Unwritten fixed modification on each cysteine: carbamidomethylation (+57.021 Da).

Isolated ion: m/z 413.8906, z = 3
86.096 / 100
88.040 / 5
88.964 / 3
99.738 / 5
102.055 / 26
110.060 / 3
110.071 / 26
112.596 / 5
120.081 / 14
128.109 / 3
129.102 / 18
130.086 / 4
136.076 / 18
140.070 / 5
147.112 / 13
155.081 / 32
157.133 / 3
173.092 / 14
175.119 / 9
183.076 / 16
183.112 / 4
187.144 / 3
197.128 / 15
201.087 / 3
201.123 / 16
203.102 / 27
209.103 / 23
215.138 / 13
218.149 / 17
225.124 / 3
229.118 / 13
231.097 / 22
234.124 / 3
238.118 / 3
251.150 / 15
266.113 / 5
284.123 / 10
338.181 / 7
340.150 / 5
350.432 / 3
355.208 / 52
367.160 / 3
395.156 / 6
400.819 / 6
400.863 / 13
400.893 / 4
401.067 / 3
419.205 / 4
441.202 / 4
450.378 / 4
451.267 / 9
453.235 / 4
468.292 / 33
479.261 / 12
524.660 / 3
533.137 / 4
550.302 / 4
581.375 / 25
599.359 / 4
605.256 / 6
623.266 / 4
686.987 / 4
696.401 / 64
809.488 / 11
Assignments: 147.112 y1, 218.149 y2, 355.208 y3, 468.292 y4, 581.375 y5, 696.401 y6, 809.488 y7, 201.087 b2, 129.102 y1-H2O, 130.086 y1-NH3, 201.123 y2-NH3, 338.181 y3-NH3, 451.267 y4-NH3, 183.076 b2-H2O, 284.123 b3-H2O, 102.055 a1, 173.092 a2, 203.102 internal TE-CO, 209.103 internal HA, 229.118 internal LD, 231.097 internal TE, 251.150 internal IH, 479.261 internal DLIH, 86.096 immonium L/I, 88.040 immonium D, 110.071 immonium H
Candidate sequences: {"EATELDLIHAK": "99%"}
Mods: none | Chemical formula: C54H90N14O19 | Monoisotopic mass: 1238.6507 Da | Mass error: -0.6 ppm | Explained intensity: 71% | Bonds covered: 8 of 10 | Stretches of unproven order: E1-A2, T3-E4

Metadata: Organism of origin: Schistosoma mansoni. Sample conditions: material: esophageal fragment of adult worm; time: adult, 45 days after mouse infection. Proteolytic enzyme: trypsin. For these measurements the instrument was Q Exactive HF.